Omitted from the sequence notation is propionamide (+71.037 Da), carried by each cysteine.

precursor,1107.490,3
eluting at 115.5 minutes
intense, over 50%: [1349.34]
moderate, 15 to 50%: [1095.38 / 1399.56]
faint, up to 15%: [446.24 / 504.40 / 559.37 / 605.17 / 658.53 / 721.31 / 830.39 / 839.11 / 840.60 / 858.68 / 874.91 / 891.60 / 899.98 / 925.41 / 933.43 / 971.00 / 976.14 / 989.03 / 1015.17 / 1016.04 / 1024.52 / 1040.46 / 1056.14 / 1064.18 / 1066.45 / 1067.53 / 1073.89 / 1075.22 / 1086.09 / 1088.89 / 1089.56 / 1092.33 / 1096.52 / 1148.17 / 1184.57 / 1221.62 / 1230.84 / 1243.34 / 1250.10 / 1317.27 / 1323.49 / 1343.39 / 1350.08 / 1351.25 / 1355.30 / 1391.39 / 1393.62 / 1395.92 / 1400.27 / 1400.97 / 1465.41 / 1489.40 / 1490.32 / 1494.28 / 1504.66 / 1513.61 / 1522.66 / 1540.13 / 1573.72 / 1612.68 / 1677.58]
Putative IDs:
- EFGGMTPTGM[Oxidation]TFGELASMTGGGVQ[Deamidated]TPGFMGHGR | weak, 50%
- EFGGMTPTGM[Oxidation]TFGELASMTGGGVQTPGFMGHGR picked at isotope +1 | very weak, 30%
Observed mass: 3319.448 Da
Peak annotations (first sequence): 858.68 y8, 874.91 y18^2+, 1349.34 y27^2+, 899.98 y27^3+, 1400.27 y28^2+, 1494.28 y30^2+, 1522.66 y31^2+, 605.17 b6-18

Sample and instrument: The sample was sourced from Eubacterium maltosivorans. Digest: trypsin. Fragmentation was carried out by CID, with LTQ Orbitrap as the instrument. Low-resolution MS/MS; allow 0.5 m/z on fragment masses.